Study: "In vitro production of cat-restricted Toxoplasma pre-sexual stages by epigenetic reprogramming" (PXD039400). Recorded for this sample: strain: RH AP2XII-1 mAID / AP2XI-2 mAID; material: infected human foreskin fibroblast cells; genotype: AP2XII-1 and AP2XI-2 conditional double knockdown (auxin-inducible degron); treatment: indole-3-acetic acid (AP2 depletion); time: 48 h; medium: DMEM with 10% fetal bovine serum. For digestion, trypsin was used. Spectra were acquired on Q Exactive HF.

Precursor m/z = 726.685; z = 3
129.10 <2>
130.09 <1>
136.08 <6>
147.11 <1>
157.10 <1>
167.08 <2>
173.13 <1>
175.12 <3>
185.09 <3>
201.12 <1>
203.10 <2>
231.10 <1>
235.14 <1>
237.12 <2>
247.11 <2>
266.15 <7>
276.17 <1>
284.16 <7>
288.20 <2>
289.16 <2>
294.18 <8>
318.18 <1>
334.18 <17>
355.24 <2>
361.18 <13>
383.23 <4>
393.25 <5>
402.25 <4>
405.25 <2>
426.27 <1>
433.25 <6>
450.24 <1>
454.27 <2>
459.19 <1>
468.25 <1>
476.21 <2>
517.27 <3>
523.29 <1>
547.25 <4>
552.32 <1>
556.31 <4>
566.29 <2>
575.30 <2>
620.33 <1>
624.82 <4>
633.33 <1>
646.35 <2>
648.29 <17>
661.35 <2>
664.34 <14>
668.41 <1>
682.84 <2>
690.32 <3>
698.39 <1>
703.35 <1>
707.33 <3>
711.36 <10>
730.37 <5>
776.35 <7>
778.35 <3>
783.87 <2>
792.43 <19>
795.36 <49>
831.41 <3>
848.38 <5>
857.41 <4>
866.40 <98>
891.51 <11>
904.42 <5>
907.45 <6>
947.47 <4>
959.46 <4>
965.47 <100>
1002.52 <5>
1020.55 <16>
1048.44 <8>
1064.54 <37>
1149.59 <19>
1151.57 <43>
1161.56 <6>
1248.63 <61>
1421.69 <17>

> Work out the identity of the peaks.
175.12 -> y(1) +R | 402.25 -> y(3) +QV | 517.27 -> y(4) +D | 664.34 -> y(5) +F | 792.43 -> y(6) +K | 891.51 -> y(7) +V | 1020.55 -> y(8) +E | 1149.59 -> y(9) +E | 575.30 -> y(9)++ | 682.84 -> y(11)++ +NT | 1421.69 -> y(12) +G | 711.36 -> y(12)++ | 857.41 -> y(14)++ +EY | 201.12 -> b(2) +VT | 566.29 -> y(9)-H2O++ | 783.87 -> y(13)-H2O++ | 173.13 -> a(2) | 136.08 -> imm(Y)

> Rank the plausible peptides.
VTYTEYGNTEEVKFDQVR (confidence 98%)
Another precursor seems to contribute: TTPSVVAFTADGER/2 at m/z 725.87, with 203.10 -> b(2) | 361.18 -> y(3) | 476.21 -> y(4) | 547.25 -> y(5) | 648.29 -> y(6) | 795.36 -> y(7) | 866.40 -> y(8) | 965.47 -> y(9) | 1064.54 -> y(10) | 1151.57 -> y(11) | 1248.63 -> y(12)